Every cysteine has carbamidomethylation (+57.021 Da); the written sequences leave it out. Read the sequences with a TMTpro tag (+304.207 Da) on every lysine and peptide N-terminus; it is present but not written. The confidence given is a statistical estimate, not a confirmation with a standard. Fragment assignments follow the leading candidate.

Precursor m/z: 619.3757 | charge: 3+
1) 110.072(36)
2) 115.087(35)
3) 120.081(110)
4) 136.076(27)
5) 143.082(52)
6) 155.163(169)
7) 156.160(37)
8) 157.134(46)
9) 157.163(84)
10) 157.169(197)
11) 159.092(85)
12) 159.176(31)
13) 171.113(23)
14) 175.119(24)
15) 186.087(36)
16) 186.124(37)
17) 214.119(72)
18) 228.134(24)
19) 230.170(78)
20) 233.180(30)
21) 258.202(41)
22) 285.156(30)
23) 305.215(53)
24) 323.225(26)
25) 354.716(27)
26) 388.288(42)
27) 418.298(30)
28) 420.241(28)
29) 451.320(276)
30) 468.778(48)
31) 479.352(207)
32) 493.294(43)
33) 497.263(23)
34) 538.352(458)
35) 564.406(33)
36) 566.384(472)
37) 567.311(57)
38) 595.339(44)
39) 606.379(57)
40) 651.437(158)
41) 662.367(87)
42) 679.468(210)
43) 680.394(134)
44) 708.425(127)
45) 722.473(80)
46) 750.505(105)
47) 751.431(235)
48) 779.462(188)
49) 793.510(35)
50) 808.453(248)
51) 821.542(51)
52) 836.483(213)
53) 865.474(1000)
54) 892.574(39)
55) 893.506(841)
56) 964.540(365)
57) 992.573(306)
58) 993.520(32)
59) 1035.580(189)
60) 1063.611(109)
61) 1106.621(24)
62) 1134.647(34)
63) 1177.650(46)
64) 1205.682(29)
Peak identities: -
Call: unknown
Precursor neutral mass: 1855.105 Da

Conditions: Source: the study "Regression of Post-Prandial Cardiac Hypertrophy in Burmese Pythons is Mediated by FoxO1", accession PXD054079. The sample analysed here came from Python bivittatus. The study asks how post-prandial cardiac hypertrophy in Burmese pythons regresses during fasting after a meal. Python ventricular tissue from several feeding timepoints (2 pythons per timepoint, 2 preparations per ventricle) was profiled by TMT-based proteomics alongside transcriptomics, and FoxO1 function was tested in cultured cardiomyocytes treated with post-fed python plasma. Sample details: material: heart ventricle tissue; mixed: pooled feeding timepoints (TMT multiplex). Digestion protease: trypsin. MS instrument: Q Exactive HF-X. The peak lists were processed by MaxQuant, which moves fragments of known charge to their 1+ m/z.